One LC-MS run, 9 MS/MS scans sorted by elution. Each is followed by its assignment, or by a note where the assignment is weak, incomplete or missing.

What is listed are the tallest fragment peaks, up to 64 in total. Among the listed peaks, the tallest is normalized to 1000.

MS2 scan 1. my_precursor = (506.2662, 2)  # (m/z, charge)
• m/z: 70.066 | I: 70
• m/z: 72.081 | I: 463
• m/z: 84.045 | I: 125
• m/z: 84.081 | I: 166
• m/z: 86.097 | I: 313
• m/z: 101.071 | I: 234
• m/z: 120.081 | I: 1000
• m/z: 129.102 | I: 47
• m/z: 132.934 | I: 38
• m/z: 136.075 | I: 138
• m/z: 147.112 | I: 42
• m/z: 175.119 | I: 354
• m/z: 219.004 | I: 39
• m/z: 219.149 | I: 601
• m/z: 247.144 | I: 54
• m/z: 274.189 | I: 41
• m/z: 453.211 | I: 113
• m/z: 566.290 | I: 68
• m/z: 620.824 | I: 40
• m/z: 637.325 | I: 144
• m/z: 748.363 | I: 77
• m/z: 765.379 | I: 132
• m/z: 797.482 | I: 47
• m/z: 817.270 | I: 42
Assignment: FVQAIYDR [medium, 75%]; alternatively FVQALYDR [very low, 20%]
Labelled peaks, taking the likeliest candidate: 72.081: imm. V; 84.045: imm. Q-NH3; 86.097: imm. L/I; 101.071: imm. Q; 120.081: imm. F; 136.075: imm. Y; 175.119: y1; 219.149: a2; 247.144: b2; 453.211: y3; 566.290: y4; 637.325: y5; 748.363: y6-NH3; 765.379: y6

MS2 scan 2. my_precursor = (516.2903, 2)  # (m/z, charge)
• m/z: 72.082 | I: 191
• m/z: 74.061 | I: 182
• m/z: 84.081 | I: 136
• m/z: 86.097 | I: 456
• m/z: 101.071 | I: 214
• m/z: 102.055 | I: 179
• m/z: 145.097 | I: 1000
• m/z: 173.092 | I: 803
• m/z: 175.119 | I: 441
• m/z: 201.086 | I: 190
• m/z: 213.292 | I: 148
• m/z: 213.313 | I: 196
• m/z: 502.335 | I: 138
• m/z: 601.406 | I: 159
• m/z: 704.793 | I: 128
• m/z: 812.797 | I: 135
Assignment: TAEEVTILR [high, 99%]
Labelled peaks: 72.082: imm. V; 74.061: a1; 86.097: imm. L/I; 102.055: imm. E; 145.097: a2; 173.092: b2; 175.119: y1; 201.086: int AE; 502.335: y4; 601.406: y5

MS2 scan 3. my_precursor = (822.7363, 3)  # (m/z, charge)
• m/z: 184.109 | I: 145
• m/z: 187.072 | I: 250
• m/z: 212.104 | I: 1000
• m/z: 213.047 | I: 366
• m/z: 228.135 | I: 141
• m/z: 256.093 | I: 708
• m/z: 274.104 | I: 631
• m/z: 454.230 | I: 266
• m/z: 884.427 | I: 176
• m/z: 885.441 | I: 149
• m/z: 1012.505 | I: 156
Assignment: ADSVPNLEIETGDIQGAGHASATGR [low, 60%]
Labelled peaks: 184.109: int PN-CO; 187.072: b2; 212.104: int PN; 228.135: int NL; 256.093: b3-H2O; 274.104: b3; 454.230: int PNLE; 884.427: y10; 885.441: y18++; 1012.505: y11

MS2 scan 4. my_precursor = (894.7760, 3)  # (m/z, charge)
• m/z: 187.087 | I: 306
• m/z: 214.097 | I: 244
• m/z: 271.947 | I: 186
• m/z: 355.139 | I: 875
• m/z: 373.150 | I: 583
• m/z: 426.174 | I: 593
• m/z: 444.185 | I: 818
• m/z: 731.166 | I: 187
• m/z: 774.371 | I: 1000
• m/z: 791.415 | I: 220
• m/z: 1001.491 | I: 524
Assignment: EGWAVQDTVDPDRLVAGVPSGTAGER [low, 60%]
Labelled peaks: 355.139: b3-H2O; 373.150: b3; 426.174: b4-H2O; 444.185: b4; 774.371: y8; 791.415: y16++; 1001.491: y11

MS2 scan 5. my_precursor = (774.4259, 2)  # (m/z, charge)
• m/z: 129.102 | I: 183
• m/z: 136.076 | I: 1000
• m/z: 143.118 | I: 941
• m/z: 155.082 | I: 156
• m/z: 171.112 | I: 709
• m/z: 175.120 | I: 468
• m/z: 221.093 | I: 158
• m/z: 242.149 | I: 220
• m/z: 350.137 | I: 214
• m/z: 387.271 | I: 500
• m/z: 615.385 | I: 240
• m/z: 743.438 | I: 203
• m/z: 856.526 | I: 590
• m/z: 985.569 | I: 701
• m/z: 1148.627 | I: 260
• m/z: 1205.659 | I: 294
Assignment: GLATGYEIQIDLVR [high, 99%]
Labelled peaks: 136.076: imm. Y; 143.118: a2; 171.112: b2; 175.120: y1; 221.093: int GY; 242.149: b3; 350.137: int GYE; 387.271: y3; 615.385: y5; 743.438: y6; 856.526: y7; 985.569: y8; 1148.627: y9; 1205.659: y10

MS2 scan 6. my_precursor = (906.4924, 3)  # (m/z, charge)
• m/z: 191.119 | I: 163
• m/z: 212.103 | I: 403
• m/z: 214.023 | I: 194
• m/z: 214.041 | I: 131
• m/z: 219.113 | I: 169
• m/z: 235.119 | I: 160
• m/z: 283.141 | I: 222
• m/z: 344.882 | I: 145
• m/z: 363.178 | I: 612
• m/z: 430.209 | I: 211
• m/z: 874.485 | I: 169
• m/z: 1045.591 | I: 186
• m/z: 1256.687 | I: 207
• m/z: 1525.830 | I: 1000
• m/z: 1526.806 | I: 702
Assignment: FAQTVGLLPQHPTAPDGITVAELVSR [low, 60%]
Labelled peaks: 191.119: a2; 219.113: b2; 235.119: int HP; 363.178: int PQH; 430.209: b4-H2O; 874.485: y8; 1256.687: y12; 1525.830: y15

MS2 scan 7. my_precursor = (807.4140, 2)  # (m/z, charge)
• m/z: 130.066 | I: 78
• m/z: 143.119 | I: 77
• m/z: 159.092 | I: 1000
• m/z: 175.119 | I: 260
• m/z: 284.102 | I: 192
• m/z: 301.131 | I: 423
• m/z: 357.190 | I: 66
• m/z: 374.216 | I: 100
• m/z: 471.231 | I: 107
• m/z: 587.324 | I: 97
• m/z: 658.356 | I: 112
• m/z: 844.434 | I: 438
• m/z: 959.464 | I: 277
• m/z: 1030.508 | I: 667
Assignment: AVWNIADWANVAQR [high, 99%]
Labelled peaks: 143.119: a2; 159.092: imm. W; 175.119: y1; 357.190: b3; 374.216: y3; 471.231: b4; 587.324: y5; 658.356: y6; 844.434: y7; 959.464: y8; 1030.508: y9

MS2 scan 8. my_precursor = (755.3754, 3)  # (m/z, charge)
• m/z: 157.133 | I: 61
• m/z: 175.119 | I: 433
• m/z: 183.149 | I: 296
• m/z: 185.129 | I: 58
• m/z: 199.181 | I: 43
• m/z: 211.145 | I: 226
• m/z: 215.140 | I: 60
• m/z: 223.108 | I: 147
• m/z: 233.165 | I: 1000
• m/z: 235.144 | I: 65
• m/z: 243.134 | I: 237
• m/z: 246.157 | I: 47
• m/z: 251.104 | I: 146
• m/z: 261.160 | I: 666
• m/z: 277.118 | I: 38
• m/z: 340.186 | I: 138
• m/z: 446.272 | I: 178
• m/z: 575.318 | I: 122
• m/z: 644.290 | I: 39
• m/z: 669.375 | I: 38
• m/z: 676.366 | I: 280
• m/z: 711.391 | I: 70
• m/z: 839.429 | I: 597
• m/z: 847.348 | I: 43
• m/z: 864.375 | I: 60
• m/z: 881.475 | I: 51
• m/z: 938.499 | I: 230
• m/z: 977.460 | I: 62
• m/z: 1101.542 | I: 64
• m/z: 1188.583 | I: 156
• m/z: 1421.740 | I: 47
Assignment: LANDTEYGLVSYVYTESLAR [high, 99%]
Labelled peaks: 157.133: a2; 175.119: y1; 185.129: b2; 223.108: int SY-CO; 246.157: y2; 251.104: int SY; 446.272: y4; 575.318: y5; 644.290: b6; 676.366: y6; 839.429: y7; 847.348: b8-NH3; 864.375: b8; 938.499: y8; 977.460: b9; 1188.583: y10

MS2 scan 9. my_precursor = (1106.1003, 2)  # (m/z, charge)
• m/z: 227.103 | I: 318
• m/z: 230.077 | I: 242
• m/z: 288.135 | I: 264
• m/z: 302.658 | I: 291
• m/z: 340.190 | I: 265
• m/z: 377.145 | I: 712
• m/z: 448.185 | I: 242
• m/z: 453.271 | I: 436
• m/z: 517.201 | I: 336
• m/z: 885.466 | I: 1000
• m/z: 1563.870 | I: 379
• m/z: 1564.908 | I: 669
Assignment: NDFASIPELILLPAVDVAEGK [fairly high, 90%]
Labelled peaks: 227.103: int PE; 230.077: b2; 377.145: b3; 448.185: b4; 453.271: int IPEL; 517.201: b5-H2O; 885.466: y9

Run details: Species: Microbacterium sp. LEw-1055. Sample details: strain: Viu22. The proteins underwent trypsin digestion. MS/MS acquired on Q Exactive HF.